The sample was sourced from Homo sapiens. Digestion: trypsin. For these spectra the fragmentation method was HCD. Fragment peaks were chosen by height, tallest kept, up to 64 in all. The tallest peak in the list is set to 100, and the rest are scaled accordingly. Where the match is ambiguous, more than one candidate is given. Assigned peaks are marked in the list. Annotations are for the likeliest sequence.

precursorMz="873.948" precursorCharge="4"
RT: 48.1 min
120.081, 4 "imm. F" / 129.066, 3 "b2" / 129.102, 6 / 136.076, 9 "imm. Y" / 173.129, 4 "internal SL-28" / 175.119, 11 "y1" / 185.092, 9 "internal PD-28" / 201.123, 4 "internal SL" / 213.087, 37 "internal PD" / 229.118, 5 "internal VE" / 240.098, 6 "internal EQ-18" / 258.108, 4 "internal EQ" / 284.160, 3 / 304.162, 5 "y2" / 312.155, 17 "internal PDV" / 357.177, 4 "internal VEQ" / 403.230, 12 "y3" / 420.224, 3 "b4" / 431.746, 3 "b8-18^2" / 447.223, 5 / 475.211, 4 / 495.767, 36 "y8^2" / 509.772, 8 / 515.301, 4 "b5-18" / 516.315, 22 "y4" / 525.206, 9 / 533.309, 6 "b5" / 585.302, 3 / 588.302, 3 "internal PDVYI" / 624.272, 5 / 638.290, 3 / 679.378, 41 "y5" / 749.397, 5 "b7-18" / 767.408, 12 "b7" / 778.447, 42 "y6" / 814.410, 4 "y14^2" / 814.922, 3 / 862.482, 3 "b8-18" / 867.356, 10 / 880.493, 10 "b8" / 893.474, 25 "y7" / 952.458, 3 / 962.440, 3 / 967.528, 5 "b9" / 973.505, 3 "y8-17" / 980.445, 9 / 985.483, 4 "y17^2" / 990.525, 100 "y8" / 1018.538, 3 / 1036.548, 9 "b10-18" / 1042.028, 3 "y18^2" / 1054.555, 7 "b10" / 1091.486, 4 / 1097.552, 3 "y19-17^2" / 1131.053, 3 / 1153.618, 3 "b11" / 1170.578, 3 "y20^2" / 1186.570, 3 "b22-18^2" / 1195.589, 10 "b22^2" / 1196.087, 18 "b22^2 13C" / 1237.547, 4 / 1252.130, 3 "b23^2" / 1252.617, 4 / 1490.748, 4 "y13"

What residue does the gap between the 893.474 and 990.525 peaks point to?
The spacing comes out at 97.051. That corresponds to proline (P), residue mass 97.053.

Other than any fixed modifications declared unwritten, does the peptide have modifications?
None.

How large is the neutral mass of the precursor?
M = (m/z − 1.00728) × 4 = 3491.763 Da.

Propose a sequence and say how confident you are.
AGYKLFSLSSVEQLDQVHGSNEIPDVYIVER
Estimated probability: 99%
Close rivals: none